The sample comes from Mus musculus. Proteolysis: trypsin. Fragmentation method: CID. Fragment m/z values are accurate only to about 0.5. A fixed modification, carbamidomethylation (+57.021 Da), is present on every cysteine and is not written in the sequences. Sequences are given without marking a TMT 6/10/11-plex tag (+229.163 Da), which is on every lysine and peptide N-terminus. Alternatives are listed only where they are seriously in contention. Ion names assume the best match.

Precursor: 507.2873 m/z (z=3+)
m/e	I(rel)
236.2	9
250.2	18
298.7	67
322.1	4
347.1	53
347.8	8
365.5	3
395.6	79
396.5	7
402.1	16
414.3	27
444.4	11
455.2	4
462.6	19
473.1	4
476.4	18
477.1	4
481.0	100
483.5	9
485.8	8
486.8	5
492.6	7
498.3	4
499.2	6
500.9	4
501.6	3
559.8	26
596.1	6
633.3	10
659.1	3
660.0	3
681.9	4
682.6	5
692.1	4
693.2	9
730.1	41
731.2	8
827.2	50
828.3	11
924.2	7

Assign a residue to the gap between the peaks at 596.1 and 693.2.
The spacing comes out at 97.1. That corresponds to proline (P), residue mass 97.1.

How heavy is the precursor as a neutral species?
1518.840 Da, where the mass equals 3 times (m/z − 1.00728).

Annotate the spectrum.
633.3 y5+ | 730.1 y6+ | 365.5 y6++ | 827.2 y7+ | 414.3 y7++ | 924.2 y8+ | 462.6 y8++ | 559.8 y10++ | 402.1 b2+ | 499.2 b3+ | 250.2 b3++ | 596.1 b4+ | 298.7 b4++ | 693.2 b5+ | 347.1 b5++ | 395.6 b6++ | 444.4 b7++ | 492.6 b8++ | 481.0 b3-H2O+ | 483.5 b8-H2O++ | 731.2 y6+ isotope | 828.3 y7+ isotope

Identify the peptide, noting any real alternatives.
ATPPPPPPPTYR
Assignment confidence: very high, 99%
Other possibilities: none in contention

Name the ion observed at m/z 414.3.
That peak, m/z 414.3, is y7++: the last 7 residues (PPPPTYR), charge 2+.

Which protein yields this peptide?
SH3-containing GRB2-like protein 3-interacting protein 1 (Sgip1, Q8VD37), residues 408 to 419.

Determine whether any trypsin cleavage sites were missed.
No, none.

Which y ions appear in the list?
y5, y6, y7, y8 and y10.